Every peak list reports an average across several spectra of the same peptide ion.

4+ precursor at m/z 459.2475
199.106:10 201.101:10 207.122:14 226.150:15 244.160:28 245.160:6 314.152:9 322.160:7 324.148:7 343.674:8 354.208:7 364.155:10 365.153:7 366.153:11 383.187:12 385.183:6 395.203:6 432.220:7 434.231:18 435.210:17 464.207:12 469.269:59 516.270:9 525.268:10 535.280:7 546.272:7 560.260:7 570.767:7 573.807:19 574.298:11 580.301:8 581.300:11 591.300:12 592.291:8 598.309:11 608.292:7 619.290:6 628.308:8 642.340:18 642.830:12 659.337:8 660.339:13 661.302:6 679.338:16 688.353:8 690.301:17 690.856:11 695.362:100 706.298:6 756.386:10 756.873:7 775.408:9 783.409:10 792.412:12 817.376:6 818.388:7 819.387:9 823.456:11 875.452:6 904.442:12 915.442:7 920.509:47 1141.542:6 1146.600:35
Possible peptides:
* PKPMPHPEPKPEPQPK (very strong)
Formula: C84H132N22O22S; Monoisotopic mass: 1832.9607 Da; Share of listed intensity explained: 54%
Annotation: 226.150 b2, 244.160 y2, 245.160 y2 13C, 324.148 int(PEP), 354.208 y3-H2O, 364.155 int(HPE), 366.153 int(MPH), 469.269 y4, 516.270 y9-H2O++, 525.268 y9++, 560.260 int(PMPHP), 573.807 y10++, 574.298 y10++ 13C, 580.301 y5-H2O, 598.309 y5, 642.340 y11++, 688.353 b6, 690.856 y12++, 695.362 y6, 756.386 y13++, 823.456 y7, 920.509 y8, 1146.600 y10

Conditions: The sample is from Zea mays. Fragment ions were generated by CID.